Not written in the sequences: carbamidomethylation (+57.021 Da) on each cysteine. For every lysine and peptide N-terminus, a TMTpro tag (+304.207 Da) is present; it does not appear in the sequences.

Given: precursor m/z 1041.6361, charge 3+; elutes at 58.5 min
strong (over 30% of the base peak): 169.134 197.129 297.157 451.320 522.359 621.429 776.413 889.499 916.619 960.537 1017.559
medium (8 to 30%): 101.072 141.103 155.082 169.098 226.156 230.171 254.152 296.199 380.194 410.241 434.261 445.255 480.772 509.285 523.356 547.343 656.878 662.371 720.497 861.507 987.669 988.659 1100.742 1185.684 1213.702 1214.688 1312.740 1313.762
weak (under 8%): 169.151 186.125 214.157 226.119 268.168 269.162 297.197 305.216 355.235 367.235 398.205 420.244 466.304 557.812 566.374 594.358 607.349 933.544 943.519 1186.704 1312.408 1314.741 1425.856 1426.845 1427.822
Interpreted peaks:
b7	1017.559
b6	960.537
int(PAQ)	297.157
y6	916.619
int(PV-CO)	169.134
y2	522.359
b5	889.499
b4	776.413
y1	451.320
y3	621.429
int(PV)	197.129
int(PAQL)	410.241
y4	720.497
int(PVV)	296.199
int(PA)	169.098
b3	662.371
b10	1312.740
int(GP)	155.082
b1	434.261
b2	547.343
int(GPV)	254.152
int(PA-CO)	141.103
Q immonium	101.072
a5	861.507
y8	1100.742
cleaved tag	305.216
int(APV)	268.168
int(PVVVA)	466.304
int(AGP)	226.119
int(QLI)	355.235
int(APVV)	367.235
int(TPAQ)	398.205
Proposed peptides:
  EIDNLAGPVVLSTPAQLIAPVVVAK (confidence 99%)
Formula: C131[13C]14H246N30[15N]4O40
Calculated mass: 3121.8612 Da
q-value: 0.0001
Protein: Neurobeachin (Nbea, Q9EPN1)
Protein positions: 2134-2158
Taxon: Mus musculus

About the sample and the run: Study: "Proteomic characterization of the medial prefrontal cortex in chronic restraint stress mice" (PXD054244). Species sampled: Mus musculus. Experimental condition: material: medial prefrontal cortex. Enzyme: trypsin. The experiment used Orbitrap Fusion Lumos as its mass spectrometer.